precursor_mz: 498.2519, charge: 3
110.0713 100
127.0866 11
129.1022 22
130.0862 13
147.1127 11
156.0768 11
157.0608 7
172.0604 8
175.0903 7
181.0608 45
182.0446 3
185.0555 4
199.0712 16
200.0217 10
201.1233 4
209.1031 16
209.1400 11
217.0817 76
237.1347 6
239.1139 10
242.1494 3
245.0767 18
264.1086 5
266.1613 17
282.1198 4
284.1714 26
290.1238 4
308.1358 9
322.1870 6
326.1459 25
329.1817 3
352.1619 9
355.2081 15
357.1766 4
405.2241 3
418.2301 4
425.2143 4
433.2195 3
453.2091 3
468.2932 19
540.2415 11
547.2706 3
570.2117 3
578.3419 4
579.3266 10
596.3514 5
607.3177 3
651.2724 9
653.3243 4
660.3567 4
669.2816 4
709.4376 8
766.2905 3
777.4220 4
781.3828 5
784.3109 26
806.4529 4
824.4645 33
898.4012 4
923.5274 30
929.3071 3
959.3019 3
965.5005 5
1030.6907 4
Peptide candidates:
#1 DESTHVDLQLAHK (confident, 99%)
Modifications: none | Chemical formula: C63H101N19O23 | Explained intensity: 72% | Protein's organism: Schistosoma mansoni | Observed mass: 1491.734 Da | Residues whose order the peaks leave open: D1-E2, S3-H5
Peak assignments:
* 110.07 = imm H
* 129.10 = y1-H2O
* 130.09 = y1-NH3
* 147.11 = y1
* 209.10 = int(AH)
* 209.14 = int(HV-CO)
* 217.08 = a2
* 237.13 = int(HV)
* 239.11 = int(TH)
* 242.15 = int(LQ)
* 245.08 = b2
* 266.16 = y2-H2O
* 284.17 = y2
* 308.14 = int(STH-H2O)
* 322.19 = int(LAH)
* 326.15 = int(STH)
* 352.16 = int(HVD)
* 355.21 = y3
* 357.18 = int(DLQ)
* 425.21 = int(STHV)
* 453.21 = int(THVD)
* 468.29 = y4
* 570.21 = b5
* 579.33 = y5-NH3
* 596.35 = y5
* 651.27 = b6-H2O
* 669.28 = b6
* 709.44 = y6
* 784.31 = b7
* 806.45 = y7-H2O
* 824.46 = y7
* 923.53 = y8

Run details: The material is from Schistosoma mansoni. Sample conditions: material: esophageal fragment; time: adult, 45 days after mouse infection. Enzyme used for proteolysis: trypsin.